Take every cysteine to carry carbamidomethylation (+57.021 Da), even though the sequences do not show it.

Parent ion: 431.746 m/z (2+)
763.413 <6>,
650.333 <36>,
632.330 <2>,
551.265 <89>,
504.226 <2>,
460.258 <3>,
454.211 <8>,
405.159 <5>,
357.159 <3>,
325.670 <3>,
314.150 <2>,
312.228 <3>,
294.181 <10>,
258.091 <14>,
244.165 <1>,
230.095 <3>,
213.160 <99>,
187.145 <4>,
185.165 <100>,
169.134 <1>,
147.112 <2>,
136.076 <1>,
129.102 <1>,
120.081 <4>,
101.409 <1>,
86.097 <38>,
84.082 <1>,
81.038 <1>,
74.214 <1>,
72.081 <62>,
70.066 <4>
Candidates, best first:
* VLVPCFK [99%]
Modifications: only the fixed ones
Monoisotopic mass: 861.4782 Da
Bonds covered: 6 of 6
Observed mass: 861.477 Da
Order not shown by the fragments: none
Identified fragments:
763.413 <6> y6,
650.333 <36> y5,
632.330 <2> n/a,
551.265 <89> y4,
504.226 <2> internal VPCF,
460.258 <3> n/a,
454.211 <8> y3,
405.159 <5> internal PCF,
357.159 <3> internal VPC,
325.670 <3> y5^2,
314.150 <2> n/a,
312.228 <3> b3,
294.181 <10> y2,
258.091 <14> internal PC,
244.165 <1> n/a,
230.095 <3> internal PC-CO,
213.160 <99> b2,
187.145 <4> n/a,
185.165 <100> a2,
169.134 <1> n/a,
147.112 <2> y1,
136.076 <1> n/a,
129.102 <1> y1-H2O,
120.081 <4> imm. F,
101.409 <1> n/a,
86.097 <38> imm. L/I,
84.082 <1> imm. K-NH3,
81.038 <1> n/a,
74.214 <1> n/a,
72.081 <62> imm. V,
70.066 <4> imm. P

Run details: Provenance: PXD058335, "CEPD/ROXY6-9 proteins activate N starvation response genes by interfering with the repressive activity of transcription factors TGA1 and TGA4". Sampled organism(s): Arabidopsis thaliana. The digesting enzyme was trypsin. Measured on Q Exactive HF. These are deconvoluted peaks, so an ion of higher charge, the precursor included, can appear at its 1+ m/z.